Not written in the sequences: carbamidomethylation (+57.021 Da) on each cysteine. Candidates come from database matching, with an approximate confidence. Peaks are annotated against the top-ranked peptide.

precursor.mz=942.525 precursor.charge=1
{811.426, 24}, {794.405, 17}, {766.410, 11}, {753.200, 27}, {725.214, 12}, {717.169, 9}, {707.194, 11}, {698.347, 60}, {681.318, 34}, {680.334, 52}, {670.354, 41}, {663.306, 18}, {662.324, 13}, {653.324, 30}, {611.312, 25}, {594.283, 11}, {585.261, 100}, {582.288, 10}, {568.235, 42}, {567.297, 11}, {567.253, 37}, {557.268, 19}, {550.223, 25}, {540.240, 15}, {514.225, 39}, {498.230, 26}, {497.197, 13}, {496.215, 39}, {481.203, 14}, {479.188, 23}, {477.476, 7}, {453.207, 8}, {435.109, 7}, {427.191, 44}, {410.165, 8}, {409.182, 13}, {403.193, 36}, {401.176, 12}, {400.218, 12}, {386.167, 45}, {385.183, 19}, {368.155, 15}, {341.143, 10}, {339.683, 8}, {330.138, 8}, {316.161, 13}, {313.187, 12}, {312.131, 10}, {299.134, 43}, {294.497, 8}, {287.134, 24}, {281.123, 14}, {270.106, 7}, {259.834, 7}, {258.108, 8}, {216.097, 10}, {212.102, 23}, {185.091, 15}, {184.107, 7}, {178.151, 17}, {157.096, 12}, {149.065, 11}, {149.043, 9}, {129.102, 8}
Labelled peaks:
- 185.09: b(2)
- 299.13: b(3)
- 386.17: b(4)
- 514.23: b(5)
- 585.26: b(6)
- 698.35: b(7)
- 811.43: b(8)
- 368.16: b(4)-H2O
- 496.22: b(5)-H2O
- 497.20: b(5)-NH3
- 567.25: b(6)-H2O
- 568.24: b(6)-NH3
- 680.33: b(7)-H2O
- 681.32: b(7)-NH3
- 794.41: b(8)-NH3
- 157.10: a(2)
- 557.27: a(6)
- 670.35: a(7)
- 184.11: int. PN-CO
- 212.10: int. PN
- 216.10: int. SQ
- 287.13: int. SQA
- 312.13: int. NSQ-H2O
- 313.19: int. QAL
- 330.14: int. NSQ
- 400.22: int. SQAL
- 401.18: int. NSQA
- 427.19: int. PNSQ
- 498.23: int. PNSQA
- 611.31: int. PNSQAL
Top candidate: SPNSQALIL
Estimated confidence: high, 99%
Modified residues: none
Molecular formula: C41H71N11O14
Taxon: Homo sapiens

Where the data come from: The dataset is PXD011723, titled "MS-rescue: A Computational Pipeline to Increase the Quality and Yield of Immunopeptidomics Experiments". The sample is from Homo sapiens. No protease was added before measurement. The spectra were recorded on Orbitrap Fusion Lumos.